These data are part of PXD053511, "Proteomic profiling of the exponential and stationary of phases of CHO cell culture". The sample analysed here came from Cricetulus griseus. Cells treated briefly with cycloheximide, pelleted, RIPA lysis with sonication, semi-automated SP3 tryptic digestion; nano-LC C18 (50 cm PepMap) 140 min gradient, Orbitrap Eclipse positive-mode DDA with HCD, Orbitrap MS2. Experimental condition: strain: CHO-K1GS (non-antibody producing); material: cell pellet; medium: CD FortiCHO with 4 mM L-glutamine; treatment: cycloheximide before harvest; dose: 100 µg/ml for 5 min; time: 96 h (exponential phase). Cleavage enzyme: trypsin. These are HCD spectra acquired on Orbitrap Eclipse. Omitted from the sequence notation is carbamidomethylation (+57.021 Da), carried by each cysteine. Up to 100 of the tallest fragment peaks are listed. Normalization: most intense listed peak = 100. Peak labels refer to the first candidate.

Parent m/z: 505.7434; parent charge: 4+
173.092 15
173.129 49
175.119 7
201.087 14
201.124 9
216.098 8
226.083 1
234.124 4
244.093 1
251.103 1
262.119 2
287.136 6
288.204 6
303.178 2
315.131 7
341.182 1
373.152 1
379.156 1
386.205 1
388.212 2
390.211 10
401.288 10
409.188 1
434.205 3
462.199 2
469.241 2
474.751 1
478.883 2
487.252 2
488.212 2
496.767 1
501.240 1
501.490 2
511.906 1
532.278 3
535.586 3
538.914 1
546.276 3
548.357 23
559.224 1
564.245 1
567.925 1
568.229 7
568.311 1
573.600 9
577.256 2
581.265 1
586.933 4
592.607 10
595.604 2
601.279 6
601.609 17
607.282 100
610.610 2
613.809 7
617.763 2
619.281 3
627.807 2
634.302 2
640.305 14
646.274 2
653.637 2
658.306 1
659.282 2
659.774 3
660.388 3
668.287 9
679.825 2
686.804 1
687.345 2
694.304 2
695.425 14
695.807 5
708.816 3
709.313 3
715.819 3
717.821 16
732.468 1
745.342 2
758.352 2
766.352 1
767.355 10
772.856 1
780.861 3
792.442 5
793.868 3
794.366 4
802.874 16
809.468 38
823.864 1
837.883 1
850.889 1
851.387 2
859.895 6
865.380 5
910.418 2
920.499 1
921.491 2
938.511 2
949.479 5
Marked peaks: no ion series assigned
ID: no reliable match